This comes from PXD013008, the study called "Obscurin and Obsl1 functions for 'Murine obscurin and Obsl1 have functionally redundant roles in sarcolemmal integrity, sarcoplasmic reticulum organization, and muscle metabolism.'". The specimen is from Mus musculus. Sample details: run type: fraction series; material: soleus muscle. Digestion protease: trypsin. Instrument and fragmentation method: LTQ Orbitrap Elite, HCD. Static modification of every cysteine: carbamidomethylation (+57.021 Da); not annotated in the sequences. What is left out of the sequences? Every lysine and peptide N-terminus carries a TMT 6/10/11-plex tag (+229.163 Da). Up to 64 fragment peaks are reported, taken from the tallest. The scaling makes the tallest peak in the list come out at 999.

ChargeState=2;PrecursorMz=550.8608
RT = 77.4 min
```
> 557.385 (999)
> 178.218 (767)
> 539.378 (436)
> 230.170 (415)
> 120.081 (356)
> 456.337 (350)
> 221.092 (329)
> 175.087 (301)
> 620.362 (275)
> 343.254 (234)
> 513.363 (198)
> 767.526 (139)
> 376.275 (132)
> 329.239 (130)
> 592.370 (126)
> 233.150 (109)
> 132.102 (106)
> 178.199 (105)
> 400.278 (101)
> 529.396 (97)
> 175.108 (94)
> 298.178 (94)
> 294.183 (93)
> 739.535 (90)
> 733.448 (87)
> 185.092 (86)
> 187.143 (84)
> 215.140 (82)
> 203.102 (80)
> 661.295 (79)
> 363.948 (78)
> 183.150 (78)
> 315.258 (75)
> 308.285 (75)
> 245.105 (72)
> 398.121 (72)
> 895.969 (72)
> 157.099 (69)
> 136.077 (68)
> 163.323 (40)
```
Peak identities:
y1+ +L: 132.102
y2+ +T: 233.150
b1+ +L: 343.254
b2+ +L: 456.337
b3+ +T: 557.385
b5+ +PI: 767.526
y2-H2O+: 215.140
b3-H2O+: 539.378
a1+: 315.258
a3+: 529.396
tag ion: 230.170
Sequence: LLTPITTL
Confidence in the match: 99%
Modified residues: only the fixed ones
Elemental formula: C49[13C]4H94N9[15N]O14
Monoisotopic mass: 1099.7056 Da
Error: +1.4 ppm
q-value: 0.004
Source protein: Collagen alpha-3(VI) chain (Col6a3, E9PWQ3)
Location: 1401-1408
Species: Mus musculus